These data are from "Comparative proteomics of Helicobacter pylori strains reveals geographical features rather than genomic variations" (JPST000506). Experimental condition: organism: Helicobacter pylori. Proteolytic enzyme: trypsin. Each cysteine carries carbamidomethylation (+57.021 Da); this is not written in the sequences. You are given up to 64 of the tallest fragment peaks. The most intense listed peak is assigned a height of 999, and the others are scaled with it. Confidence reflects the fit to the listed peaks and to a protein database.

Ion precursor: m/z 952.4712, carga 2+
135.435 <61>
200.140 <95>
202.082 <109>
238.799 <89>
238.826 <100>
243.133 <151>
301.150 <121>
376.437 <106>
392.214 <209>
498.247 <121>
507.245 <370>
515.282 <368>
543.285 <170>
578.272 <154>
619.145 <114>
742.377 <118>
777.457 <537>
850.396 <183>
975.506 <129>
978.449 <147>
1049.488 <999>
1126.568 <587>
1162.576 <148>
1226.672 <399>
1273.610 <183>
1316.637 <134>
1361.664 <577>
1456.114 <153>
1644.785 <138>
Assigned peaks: y4 392.214, y5 507.245, y6 578.272, y9 850.396, y10 978.449, y11 1049.488, y12 1162.576, y14 1361.664, b2 243.133, b5 543.285, b7 742.377, y13-NH3 1273.610, y17-NH3 1644.785, a5 515.282, internal-SN 202.082, internal-SNV 301.150
Proposed peptide: LESNVAQIAQNGTAN(deam)GSTK, confident
Mods: deamidation on N15
Formula: C77H130N24O32
Precursor mass error: -0.2 ppm
Source protein: Flagellar hook-associated protein FlgL (flgL, A0A438ZPH2)
Residues: 511-529
Measured neutral mass: 1902.928 Da